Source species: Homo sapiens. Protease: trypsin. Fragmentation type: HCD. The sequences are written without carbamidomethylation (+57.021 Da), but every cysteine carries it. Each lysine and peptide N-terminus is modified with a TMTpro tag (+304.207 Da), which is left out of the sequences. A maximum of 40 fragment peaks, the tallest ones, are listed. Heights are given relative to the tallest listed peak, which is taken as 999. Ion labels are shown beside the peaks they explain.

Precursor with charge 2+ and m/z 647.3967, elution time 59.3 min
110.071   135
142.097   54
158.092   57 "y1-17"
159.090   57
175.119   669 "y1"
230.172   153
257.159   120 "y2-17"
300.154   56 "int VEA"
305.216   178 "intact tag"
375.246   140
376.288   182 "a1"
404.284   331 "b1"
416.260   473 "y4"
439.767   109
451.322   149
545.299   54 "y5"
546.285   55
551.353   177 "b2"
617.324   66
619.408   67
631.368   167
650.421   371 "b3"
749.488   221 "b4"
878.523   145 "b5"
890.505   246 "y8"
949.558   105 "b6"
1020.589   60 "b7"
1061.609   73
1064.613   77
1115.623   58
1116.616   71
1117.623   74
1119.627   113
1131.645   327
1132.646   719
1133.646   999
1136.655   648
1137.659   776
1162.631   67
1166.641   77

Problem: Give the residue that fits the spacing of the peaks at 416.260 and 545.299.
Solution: Difference 129.039, in line with glutamate (E) (residue mass 129.043).

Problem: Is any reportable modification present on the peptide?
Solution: Negative.

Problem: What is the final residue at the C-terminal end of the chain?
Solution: That is arginine (R).

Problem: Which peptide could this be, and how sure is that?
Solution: VFVVEAAVR
Reliability: confident, 99%
Not ruled out: nothing close

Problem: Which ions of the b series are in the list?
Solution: b1, b2, b3, b4, b5, b6 and b7.